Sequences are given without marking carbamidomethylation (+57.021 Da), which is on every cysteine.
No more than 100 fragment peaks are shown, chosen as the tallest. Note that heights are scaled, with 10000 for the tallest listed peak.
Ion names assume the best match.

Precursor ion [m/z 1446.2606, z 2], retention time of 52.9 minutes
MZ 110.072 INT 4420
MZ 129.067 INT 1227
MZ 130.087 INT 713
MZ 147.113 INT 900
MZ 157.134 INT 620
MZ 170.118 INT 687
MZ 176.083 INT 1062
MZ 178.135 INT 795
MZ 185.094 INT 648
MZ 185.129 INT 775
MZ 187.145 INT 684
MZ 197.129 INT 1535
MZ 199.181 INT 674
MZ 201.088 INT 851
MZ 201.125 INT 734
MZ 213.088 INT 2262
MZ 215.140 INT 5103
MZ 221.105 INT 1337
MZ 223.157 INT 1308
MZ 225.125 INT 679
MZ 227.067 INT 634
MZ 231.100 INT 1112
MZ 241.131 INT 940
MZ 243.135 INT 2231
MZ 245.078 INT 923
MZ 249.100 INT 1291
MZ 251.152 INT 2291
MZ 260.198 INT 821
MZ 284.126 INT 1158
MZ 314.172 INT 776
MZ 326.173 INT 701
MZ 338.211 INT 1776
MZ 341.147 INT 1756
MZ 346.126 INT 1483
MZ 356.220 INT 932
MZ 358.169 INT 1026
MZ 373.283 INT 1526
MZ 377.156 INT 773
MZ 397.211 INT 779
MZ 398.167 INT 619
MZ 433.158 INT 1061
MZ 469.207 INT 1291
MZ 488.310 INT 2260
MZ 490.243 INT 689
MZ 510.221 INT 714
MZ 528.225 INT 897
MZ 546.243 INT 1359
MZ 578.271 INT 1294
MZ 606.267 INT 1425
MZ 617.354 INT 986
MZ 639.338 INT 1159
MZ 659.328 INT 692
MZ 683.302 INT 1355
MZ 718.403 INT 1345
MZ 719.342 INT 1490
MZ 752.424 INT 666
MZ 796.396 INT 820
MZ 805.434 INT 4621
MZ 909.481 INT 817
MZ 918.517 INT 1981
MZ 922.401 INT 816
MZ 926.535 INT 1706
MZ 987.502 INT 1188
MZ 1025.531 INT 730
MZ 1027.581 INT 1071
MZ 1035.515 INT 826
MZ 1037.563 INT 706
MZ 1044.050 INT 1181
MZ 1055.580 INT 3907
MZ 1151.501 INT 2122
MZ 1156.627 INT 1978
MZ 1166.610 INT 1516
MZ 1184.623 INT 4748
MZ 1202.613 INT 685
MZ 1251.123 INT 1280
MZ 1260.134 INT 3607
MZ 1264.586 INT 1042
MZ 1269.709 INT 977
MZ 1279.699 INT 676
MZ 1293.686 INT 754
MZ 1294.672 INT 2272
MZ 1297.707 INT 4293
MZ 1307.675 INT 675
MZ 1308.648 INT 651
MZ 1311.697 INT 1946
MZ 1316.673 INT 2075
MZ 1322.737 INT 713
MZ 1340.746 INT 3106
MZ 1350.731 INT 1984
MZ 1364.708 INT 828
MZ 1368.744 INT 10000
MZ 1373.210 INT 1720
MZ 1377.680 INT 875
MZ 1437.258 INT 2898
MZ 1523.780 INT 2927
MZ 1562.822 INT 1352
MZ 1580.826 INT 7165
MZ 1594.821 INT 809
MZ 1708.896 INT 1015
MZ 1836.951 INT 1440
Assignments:
110.072  immonium H
130.087  y1-NH3
147.113  y1
157.134  LA-CO internal
185.094  PD-CO internal
185.129  LA internal
201.088  AE internal
201.125  LS internal
213.088  PD internal
215.140  a2
223.157  HL-CO internal
225.125  b2-H2O
227.067  ED-H2O internal
231.100  ET internal
243.135  b2
245.078  ED internal
251.152  HL internal
260.198  y2
284.126  APD internal
314.172  LAE internal
338.211  b3-H2O
341.147  PDQ internal
346.126  TED internal
356.220  b3
373.283  y3
397.211  LAPD internal
433.158  STED internal
469.207  PDQQ internal
488.310  y4
606.267  PDQQH internal
617.354  y5
639.338  b6-H2O
718.403  y6
752.424  b7-H2O
805.434  y7
918.517  y8
926.535  b8
987.502  b17^2
1027.581  a9
1037.563  b9-H2O
1044.050  b18^2
1055.580  b9
1156.627  a10
1166.610  b10-H2O
1184.623  b10
1202.613  b21^2
1251.123  b22-H2O^2
1260.134  b22^2
1269.709  a11
1279.699  b11-H2O
1293.686  y11-H2O
1294.672  y11-NH3
1297.707  b11
1311.697  y11
1316.673  b23^2
1340.746  a12
1350.731  b12-H2O
1368.744  b12
1373.210  b24^2
1437.258  parent-H2O^2
1523.780  y13
1562.822  b14-H2O
1580.826  b14
1594.821  y14
1708.896  b15
1836.951  b16
Sequence: EILAETIREELAPDQQHLSTEDLIK (near certain, 99%)
Molecular formula: C125H207N33O45; Precursor mass error: +4.9 ppm; Backbone bonds with an ion: 18 of 24; From protein: Centrosomal protein of 76 kDa (CEP76, Q8TAP6); Order not shown by the fragments: E1-I2, A4-R8, P13-D14

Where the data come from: The sample was sourced from Homo sapiens. Enzymatic digestion was performed using trypsin. Acquired with HCD fragmentation.